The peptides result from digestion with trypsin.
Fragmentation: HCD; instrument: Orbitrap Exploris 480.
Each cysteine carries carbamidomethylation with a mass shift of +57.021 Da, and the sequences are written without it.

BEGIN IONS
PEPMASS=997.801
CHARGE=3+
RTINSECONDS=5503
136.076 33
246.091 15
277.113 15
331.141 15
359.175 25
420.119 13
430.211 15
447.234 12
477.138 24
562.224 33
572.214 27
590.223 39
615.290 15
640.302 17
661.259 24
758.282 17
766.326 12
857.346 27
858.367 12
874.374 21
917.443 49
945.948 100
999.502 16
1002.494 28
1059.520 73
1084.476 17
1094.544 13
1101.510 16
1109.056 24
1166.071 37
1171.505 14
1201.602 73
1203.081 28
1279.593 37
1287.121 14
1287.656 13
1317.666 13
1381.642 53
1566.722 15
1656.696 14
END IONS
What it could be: {"GSDCGIANVNLGPSGAEIGGAFGGEKETGGGR": "probable"}
Modified residues: only the fixed ones | Chemical formula: C122H195N39O47S | Bond coverage: 11 of 31 | Neutral mass: 2990.381 Da | Order not shown by the fragments: G1-C4, P13-I18, G19-E27, T28-R32
Fragment assignments: y21^2+ at 945.95, y26^2+ at 1201.60, y23^2+ at 1059.52, b15-H2O at 1381.64, y20^2+ at 917.44, b6 at 590.22, y14 at 1279.59, y25^2+ at 1166.07, y22^2+ at 1002.49, b6-H2O at 572.21, b9-NH3 at 857.35, y24^2+ at 1109.06, b5 at 477.14, b7 at 661.26, b9 at 874.37, b8-NH3 at 758.28, y14^2+ at 640.30, b11-NH3 at 1084.48, b11 at 1101.51, y5-NH3 at 430.21, int CGI at 331.14, b4 at 420.12, y5 at 447.23